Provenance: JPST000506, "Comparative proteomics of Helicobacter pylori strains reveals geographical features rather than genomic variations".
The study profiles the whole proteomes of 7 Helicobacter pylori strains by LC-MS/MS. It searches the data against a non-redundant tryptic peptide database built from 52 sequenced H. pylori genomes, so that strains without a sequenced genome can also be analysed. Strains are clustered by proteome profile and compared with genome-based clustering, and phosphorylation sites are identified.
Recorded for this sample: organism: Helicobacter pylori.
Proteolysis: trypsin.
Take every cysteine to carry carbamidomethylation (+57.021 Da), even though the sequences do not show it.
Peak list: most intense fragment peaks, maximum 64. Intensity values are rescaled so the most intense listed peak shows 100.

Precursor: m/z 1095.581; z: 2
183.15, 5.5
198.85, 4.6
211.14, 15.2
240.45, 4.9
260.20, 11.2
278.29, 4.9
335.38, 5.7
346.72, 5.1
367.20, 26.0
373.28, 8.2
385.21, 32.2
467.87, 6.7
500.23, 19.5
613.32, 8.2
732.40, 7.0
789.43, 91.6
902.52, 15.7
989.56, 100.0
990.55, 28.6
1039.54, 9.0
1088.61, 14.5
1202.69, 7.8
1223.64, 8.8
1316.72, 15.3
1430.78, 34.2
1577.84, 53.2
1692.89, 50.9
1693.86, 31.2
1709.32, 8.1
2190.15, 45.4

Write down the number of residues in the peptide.
20 residues in total.

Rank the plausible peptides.
LPSSIDFNDLVSIGTEELIK
Confidence: 99%
Alternative assignments: none

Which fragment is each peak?
260.20 is y2, 373.28 is y3, 789.43 is y7, 902.52 is y8, 989.56 is y9, 1088.61 is y10, 1316.72 is y12, 1430.78 is y13, 1577.84 is y14, 1692.89 is y15, 211.14 is b2, 385.21 is b4, 613.32 is b6, 367.20 is b4-H2O, 183.15 is a2, 2190.15 is prec, 500.23 is PSSID internal

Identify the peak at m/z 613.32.
The signal at m/z 613.32 is annotated b6: the first 6 residues (LPSSID), charge 1+.

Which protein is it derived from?
RNA polymerase sigma factor FliA (EC547_02220, A0AB37V152, Helicobacter pylori), residues 63 to 82; the same sequence is also encoded elsewhere (other genes: 33).

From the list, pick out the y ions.
y2, y3, y7, y8, y9, y10, y12, y13, y14 and y15.

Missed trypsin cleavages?
No missed cleavages.